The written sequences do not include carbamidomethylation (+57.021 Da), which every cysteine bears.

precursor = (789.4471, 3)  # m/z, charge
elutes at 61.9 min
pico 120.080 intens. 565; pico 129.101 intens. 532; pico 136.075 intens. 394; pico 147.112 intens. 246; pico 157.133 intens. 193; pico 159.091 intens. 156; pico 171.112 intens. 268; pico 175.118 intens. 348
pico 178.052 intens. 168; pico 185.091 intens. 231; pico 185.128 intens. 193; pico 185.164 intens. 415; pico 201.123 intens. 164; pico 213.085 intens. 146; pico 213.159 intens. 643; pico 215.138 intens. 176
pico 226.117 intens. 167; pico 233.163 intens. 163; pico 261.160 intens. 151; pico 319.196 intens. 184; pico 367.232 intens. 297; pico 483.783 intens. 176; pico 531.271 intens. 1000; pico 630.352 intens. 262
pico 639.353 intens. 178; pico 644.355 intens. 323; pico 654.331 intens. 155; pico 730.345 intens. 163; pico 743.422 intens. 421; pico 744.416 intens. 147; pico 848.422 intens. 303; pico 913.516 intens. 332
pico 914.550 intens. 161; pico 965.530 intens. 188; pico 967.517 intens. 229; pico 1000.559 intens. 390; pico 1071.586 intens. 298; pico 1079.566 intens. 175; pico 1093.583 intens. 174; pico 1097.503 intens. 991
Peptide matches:
* IVVKPLDAEQTTASGLVIPDTAK	probable
Modified residues: none
Molecular formula: C105H180N26O35
Matched intensity: 43%
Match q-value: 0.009
Observed mass: 2365.319 Da
Peak identities: 147.112 y1 | 319.196 y3 | 531.271 y5 | 644.355 y6 | 743.422 y7 | 913.516 y9 | 1000.559 y10 | 1071.586 y11 | 213.159 b2 | 129.101 y1-H2O | 201.123 y2-NH3 | 639.353 b12-H2O(2+) | 185.164 a2

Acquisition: Sample conditions: material: tomb wall material. Digestion enzyme: trypsin. The instrument used was Orbitrap Exploris 480.